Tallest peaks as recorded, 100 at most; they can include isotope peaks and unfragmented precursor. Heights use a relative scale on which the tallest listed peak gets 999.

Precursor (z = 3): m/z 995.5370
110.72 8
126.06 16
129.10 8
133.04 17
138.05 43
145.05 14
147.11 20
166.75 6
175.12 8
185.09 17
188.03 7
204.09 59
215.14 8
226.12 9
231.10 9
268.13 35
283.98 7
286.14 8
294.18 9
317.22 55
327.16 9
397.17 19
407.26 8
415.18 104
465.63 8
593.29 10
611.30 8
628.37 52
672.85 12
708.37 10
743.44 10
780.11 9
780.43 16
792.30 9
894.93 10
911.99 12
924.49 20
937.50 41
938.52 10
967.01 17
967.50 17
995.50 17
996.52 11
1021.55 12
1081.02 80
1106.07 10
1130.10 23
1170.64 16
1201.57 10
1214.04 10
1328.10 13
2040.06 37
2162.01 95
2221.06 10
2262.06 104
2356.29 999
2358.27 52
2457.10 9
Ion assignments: 129.10 y1-H2O, 147.11 y1, 185.09 internal PS, 215.14 b2, 226.12 internal GPA, 231.10 internal TE, 268.13 internal TPS-H2O, 286.14 internal TPS, 294.18 b3-H2O, 317.22 y3, 407.26 internal PPVI, 415.18 internal PSTE, 611.30 b6-H2O, 628.37 y6, 937.50 y9, 967.01 y20-NH3 2+, 2356.29 y24
Matches:
#1 LTPSTEPPVIQGPAAVSTSTLHTAPVDGIK [60%]

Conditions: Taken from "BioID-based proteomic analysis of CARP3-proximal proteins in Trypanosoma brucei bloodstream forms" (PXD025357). Species: Trypanosoma brucei. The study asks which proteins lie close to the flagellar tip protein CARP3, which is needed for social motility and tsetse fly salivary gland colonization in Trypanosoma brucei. Conditions of this sample: material: cells; time: bloodstream form. Enzyme: trypsin. Acquisition was done on Q Exactive. Fragments with a clear isotope pattern were recalculated as singly charged ions.